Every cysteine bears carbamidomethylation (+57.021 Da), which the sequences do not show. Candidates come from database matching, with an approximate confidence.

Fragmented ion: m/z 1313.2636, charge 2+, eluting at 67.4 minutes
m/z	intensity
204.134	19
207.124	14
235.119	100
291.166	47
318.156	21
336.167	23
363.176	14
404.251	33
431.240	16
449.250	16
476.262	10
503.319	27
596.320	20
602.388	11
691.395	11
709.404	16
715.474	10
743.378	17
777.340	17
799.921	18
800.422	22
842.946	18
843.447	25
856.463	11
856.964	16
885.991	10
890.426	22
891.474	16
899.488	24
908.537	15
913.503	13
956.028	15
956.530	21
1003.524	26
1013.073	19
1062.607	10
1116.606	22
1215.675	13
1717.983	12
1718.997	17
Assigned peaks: {"y2": 204.13, "y3": 291.17, "y4": 404.25, "y5": 503.32, "y6": 602.39, "y7": 715.47, "y16": 1717.98, "b8": 908.54, "b15++": 842.95, "b16++": 899.49, "b17++": 956.03, "PHT-H2O internal": 318.16, "PHT internal": 336.17, "PQH internal": 363.18, "PHTI internal": 449.25, "LPQH internal": 476.26, "PHTIF internal": 596.32, "PHTIFL internal": 709.40, "b15++ M+1": 843.45, "b17++ M+1": 956.53, "y16 M+1": 1719.00}
Putative peptide: AKPHTIFLPQHIDADLILVVLSGK
Match confidence: 0.90
PTMs: none | Elemental formula: C123H201N31O32 | Monoisotopic mass: 2624.5054 Da | Share of listed intensity explained: 51% | Cleavages seen: 9 of 23 | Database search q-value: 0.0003 | Observed mass: 2624.513 Da | Order not shown by the fragments: A1-L8, P9-D15, G23-K24

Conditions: The protein sample was treated with trypsin for digestion. Fragmentation technique: HCD.